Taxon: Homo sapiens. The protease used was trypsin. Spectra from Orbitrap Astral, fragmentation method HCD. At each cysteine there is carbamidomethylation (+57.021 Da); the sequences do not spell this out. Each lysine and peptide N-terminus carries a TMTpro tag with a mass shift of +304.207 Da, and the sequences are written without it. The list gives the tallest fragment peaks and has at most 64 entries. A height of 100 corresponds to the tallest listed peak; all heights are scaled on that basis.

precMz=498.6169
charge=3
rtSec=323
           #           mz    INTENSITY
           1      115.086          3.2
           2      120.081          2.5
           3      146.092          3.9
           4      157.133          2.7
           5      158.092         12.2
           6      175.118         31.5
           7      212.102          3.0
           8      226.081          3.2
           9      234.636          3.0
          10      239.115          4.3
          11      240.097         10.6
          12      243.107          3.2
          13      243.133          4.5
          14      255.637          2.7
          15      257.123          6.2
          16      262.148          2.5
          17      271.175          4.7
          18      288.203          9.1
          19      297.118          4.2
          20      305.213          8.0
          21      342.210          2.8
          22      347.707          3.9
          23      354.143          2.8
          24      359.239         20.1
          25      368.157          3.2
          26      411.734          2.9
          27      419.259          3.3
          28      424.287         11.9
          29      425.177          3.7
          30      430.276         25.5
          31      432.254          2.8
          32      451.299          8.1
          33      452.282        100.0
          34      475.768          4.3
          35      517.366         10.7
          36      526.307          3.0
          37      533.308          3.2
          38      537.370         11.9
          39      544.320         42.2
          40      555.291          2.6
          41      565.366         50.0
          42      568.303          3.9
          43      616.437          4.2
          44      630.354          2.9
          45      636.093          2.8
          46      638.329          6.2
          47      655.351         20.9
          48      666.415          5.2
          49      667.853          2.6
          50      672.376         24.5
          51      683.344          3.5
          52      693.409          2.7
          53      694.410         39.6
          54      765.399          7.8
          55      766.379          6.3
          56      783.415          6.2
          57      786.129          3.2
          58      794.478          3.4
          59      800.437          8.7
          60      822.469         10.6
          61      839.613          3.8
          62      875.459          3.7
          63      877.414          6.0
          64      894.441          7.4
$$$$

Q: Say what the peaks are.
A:
y(1) 175.12
y(2) 288.20
y(3) 359.24
y(4) 430.28
y(5) 544.32
y(6) 672.38
y(7) 800.44
b(1) 452.28
b(2) 565.37
b(3) 694.41
b(4) 822.47
y(1)-NH3 158.09
y(2)-NH3 271.18
y(3)-NH3 342.21
y(6)-NH3 655.35
y(7)-NH3 783.42
a(1) 424.29
a(2) 537.37
a(3) 666.42
internal QN 243.11
internal LE 243.13
internal QQ 257.12
immonium F 120.08
whole tag 305.21

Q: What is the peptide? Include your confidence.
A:
#1 FLEQQNAALR, firm

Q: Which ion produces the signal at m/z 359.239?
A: Assignment for m/z 359.239: y(3), i.e. the last 3 residues (ALR), charge 1+.